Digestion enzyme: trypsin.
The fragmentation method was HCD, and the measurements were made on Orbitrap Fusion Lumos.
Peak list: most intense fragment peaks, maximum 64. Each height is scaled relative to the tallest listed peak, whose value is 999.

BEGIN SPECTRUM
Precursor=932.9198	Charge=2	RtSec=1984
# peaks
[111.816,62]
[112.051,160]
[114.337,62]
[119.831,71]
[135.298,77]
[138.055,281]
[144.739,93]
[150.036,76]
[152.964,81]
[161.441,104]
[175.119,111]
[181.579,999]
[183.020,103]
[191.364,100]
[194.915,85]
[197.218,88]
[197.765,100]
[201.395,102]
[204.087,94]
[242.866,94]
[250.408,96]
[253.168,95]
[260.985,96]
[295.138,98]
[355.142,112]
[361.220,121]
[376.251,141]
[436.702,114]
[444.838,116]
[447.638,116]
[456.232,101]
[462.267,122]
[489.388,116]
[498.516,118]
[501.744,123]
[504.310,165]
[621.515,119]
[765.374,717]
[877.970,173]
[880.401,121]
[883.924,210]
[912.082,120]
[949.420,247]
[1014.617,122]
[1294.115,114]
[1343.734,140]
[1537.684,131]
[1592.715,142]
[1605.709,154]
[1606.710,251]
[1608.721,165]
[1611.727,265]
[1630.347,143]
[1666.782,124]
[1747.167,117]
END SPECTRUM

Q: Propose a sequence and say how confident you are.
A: (tmtpro)-AQGQES(ph)DSSETSVR
Confidence: near certain, 99%
Not ruled out: none

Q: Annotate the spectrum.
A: y1 175.119 | y3 361.220 | b1 376.251 | y4 462.267 | b2 504.310 | y7 765.374 | y8 880.401 | precursor-H3PO4++ 883.924 | y9-H3PO4 949.420